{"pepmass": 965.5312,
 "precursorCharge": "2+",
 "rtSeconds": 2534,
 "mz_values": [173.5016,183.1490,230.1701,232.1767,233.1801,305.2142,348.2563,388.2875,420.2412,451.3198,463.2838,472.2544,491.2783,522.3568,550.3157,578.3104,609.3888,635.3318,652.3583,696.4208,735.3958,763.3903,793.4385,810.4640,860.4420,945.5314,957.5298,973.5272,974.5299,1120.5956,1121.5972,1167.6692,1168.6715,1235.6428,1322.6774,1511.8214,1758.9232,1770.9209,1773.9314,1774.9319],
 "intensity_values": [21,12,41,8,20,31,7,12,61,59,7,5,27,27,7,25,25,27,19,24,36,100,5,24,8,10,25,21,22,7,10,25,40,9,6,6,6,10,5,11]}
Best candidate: [TMTpro]-DASGQPIFNSSAK[TMTpro] (confidence 0.99)
Mods: a TMTpro tag on the N-terminus and a TMTpro tag on K13; Molecular formula: C72[13C]14H138N18[15N]4O27; Theoretical neutral mass: 1929.0453 Da; Error: +1.3 ppm; Matched intensity: 71%; Precursor neutral mass: 1929.048 Da
Marked peaks:
y1: 451.32
y2: 522.36
y3: 609.39
y4: 696.42
y5: 810.46
y6: 957.53
y8: 1167.67
b1: 420.24
b2: 491.28
b3: 578.31
b4: 635.33
b5: 763.39
b6: 860.44
b7: 973.53
b8: 1120.60
y5-NH3: 793.44
a2: 463.28
a3: 550.32
a5: 735.40
a7: 945.53
int(PIFN): 472.25
tag ion: 305.21
b7 13C: 974.53

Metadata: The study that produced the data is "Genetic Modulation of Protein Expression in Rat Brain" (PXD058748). Organism: Rattus norvegicus. Sample conditions: material: whole brain. Enzyme: trypsin. Setup: Orbitrap Fusion, HCD.